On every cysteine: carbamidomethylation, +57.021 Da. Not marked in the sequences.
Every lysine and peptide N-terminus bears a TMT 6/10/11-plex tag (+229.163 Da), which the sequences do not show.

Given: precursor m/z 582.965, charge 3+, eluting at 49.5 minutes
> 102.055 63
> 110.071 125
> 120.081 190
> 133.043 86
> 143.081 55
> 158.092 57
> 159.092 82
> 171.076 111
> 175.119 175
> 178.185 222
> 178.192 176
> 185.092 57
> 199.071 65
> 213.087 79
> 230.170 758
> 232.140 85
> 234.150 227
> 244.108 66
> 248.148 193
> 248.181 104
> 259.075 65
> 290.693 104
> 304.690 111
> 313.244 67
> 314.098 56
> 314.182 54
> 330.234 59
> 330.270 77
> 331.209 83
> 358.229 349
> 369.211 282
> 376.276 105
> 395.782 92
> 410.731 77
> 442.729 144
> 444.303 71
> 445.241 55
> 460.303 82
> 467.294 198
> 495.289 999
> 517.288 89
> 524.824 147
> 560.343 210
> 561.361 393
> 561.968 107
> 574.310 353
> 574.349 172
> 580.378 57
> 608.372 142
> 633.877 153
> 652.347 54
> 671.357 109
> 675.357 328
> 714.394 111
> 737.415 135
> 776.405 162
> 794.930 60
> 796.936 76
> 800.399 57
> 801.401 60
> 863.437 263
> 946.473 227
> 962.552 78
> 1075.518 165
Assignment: QHIEM[Oxidation]STTGWVGR
How sure: 99%
PTMs: oxidation on M5; Chemical formula: C72[13C]4H120N21[15N]O23S; Calculated monoisotopic mass: 1745.8722 Da; Intensity explained: 59%; Backbone bonds with an ion: 12 of 12; Source protein: Dipeptidyl peptidase 4 (DPP4, P27487); Location: 344-356; Species: Homo sapiens; Stretches of unproven order: none
Fragment assignments:
102.055 immonium E
110.071 immonium H
158.092 y1-NH3+
159.092 immonium W
175.119 y1+
230.170 intact tag
232.140 y2+
244.108 int. GW
248.148 b2++
304.690 b3++
314.182 y3-NH3+
330.234 a1+
331.209 y3+
358.229 b1+
369.211 b4++
442.729 b5++
467.294 a2+
495.289 b2+
517.288 y4+
574.310 y5+
580.378 a3+
608.372 b3+
675.357 y6+
737.415 b4+
776.405 y7+
863.437 y8+
946.473 y9-CH4SO+
1075.518 y10-CH4SO+

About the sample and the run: The material is from Homo sapiens. Protease for the digest: trypsin. Recorded with HCD fragmentation (instrument: Q Exactive).